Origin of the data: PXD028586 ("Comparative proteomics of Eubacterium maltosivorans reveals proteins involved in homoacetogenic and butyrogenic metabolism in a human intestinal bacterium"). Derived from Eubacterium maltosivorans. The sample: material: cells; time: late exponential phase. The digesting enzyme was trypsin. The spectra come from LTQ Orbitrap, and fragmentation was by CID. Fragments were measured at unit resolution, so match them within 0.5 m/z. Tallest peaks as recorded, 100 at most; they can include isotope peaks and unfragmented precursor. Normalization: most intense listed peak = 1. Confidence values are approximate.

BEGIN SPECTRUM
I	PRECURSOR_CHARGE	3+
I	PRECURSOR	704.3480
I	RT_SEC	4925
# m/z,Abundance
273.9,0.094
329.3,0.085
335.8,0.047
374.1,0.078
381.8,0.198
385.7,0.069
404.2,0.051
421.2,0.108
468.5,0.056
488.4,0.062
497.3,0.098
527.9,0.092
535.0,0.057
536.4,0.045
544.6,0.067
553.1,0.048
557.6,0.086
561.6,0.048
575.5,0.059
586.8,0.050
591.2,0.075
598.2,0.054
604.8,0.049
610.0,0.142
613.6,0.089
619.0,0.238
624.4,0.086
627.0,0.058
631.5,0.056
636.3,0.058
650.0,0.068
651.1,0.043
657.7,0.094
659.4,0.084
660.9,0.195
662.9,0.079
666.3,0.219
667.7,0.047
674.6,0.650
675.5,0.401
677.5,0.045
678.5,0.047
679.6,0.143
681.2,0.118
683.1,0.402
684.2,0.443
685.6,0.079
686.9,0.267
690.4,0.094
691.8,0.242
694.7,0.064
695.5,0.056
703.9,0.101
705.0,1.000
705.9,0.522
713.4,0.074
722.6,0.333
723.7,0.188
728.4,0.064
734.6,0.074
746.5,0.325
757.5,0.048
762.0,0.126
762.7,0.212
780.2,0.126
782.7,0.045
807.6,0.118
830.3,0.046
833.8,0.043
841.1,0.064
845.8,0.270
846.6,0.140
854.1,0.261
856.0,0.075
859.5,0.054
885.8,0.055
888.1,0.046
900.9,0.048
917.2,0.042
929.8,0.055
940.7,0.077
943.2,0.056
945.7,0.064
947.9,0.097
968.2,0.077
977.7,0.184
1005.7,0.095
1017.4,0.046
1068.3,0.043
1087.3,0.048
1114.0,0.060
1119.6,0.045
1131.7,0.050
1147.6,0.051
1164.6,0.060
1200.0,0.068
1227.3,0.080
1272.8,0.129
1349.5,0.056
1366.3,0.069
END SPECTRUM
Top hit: TGDM[+15.9949]PLVLHGGTGIPDEMVR
Confidence: confident, 98%
Next best: -
Modified residues: oxidation on M4 | Error: +1.6 ppm | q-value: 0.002 | Protein: Fructose-1,6-bisphosphate aldolase, class II (fba, A0A4P9CD99) | Taxon: Eubacterium maltosivorans | Neutral mass: 2110.022 Da | Order not shown by the fragments: G2-M4, P5-H9, P15-E17, M18-R20
Assignments: 746.5 y6, 859.5 y7, 1017.4 y9, 1131.7 y11, 845.8 y16 2+, 1005.7 y19 2+, 421.2 b4, 598.2 b12 2+, 627.0 b13 2+, 854.1 b17 2+, 728.4 y6-H2O, 674.6 b14-H2O 2+, 683.1 b14 2+ or y13-NH3 2+